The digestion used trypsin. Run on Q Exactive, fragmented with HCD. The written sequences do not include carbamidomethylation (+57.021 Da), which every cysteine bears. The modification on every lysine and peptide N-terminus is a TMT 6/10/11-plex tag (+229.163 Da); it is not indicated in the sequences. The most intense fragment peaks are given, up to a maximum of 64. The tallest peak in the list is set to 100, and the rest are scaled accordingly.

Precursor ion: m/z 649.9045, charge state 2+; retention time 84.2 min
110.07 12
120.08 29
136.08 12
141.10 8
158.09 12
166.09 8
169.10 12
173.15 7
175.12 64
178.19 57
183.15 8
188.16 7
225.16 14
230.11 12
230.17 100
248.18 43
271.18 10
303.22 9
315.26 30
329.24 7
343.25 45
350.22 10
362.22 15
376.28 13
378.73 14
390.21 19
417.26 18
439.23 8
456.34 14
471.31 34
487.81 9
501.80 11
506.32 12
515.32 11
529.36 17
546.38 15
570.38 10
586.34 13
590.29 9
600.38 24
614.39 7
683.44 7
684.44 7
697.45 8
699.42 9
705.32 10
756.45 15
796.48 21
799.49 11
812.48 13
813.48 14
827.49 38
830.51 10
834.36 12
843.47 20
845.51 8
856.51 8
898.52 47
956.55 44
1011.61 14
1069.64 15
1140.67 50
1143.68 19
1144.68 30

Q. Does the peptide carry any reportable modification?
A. No, there is none to report.

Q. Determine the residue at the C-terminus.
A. R, that is, arginine.

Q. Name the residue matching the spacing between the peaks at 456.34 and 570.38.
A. Difference 114.04, in line with asparagine (N) (residue mass 114.04).

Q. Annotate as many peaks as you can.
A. 175.12 y1 +R, 600.38 y6, 843.47 y8 +NE, 956.55 y9 +I, 343.25 b1 +I, 456.34 b2 +I, 570.38 b3 +N, 699.42 b4 +E, 756.45 b5 +G, 827.49 b6 +A, 898.52 b7 +A, 1011.61 b8 +I, 158.09 y1-NH3, 271.18 y2-NH3, 315.26 a1, 799.49 a6, 230.17 tag ion

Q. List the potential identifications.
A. {"IINEGAAILR": "firm"}

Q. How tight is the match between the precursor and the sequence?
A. We calculate m/z 649.9033, so the error is +1.8 ppm.

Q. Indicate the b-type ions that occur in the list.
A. b1, b2, b3, b4, b5, b6, b7 and b8.

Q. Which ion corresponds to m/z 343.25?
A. The ion observed at m/z 343.25 is b1. It represents the first residue (I), charge 1+.

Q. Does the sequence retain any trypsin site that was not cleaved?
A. Zero missed sites.